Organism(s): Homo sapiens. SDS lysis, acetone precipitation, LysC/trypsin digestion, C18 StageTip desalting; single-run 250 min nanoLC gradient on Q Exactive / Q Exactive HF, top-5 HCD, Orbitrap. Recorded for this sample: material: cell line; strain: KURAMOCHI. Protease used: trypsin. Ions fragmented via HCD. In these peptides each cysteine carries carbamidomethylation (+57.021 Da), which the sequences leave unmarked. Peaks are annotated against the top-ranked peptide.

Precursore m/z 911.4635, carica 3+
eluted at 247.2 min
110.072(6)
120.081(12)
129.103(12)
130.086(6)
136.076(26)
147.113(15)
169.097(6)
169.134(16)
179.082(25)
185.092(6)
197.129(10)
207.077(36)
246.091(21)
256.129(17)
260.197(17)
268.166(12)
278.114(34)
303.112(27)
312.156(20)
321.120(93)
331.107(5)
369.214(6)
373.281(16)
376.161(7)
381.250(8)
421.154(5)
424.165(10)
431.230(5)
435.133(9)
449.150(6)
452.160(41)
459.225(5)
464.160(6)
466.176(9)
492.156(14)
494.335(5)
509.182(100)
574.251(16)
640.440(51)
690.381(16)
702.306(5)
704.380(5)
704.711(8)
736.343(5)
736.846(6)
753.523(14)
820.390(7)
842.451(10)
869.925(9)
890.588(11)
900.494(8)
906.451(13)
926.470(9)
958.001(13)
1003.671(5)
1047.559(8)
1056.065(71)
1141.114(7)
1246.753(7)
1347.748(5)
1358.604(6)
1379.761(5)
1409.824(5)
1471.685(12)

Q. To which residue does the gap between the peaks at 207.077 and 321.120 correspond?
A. With a residue mass of 114.043, asparagine (N) matches the gap of 114.043.

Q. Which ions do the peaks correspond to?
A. 110.072 [H immonium], 120.081 [F immonium], 129.103 [y1-H2O], 130.086 [y1-NH3], 136.076 [Y immonium], 147.113 [y1], 169.097 [internal PA], 169.134 [internal PV-CO], 179.082 [a1], 197.129 [internal PV], 207.077 [b1], 246.091 [internal NM], 260.197 [y2], 268.166 [internal GLP], 278.114 [internal YN], 303.112 [b2-H2O], 312.156 [internal PVD], 321.120 [b2], 373.281 [y3], 381.250 [internal LPAV], 424.165 [a3], 435.133 [b3-NH3], 452.160 [b3], 459.225 [internal PVDF], 492.156 [b4-NH3], 494.335 [internal PAVIL], 509.182 [b4], 574.251 [internal PVDFD], 640.440 [y6], 702.306 [internal PVDFDQ], 753.523 [y7], 890.588 [y8], 900.494 [y15++], 958.001 [y16++], 1003.671 [y9], 1047.559 [y18-NH3++], 1056.065 [y18++], 1141.114 [y20++], 1246.753 [y11], 1409.824 [y12]

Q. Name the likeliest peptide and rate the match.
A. (carb)-YNMGLPVDFDQYNELHLPAVILK - 99%

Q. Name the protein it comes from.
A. Rho GTPase-activating protein 1 (ARHGAP1, Q07960), residues 297 to 319.

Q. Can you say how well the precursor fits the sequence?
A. The m/z calculates to 911.4633, so the error is +0.3 ppm.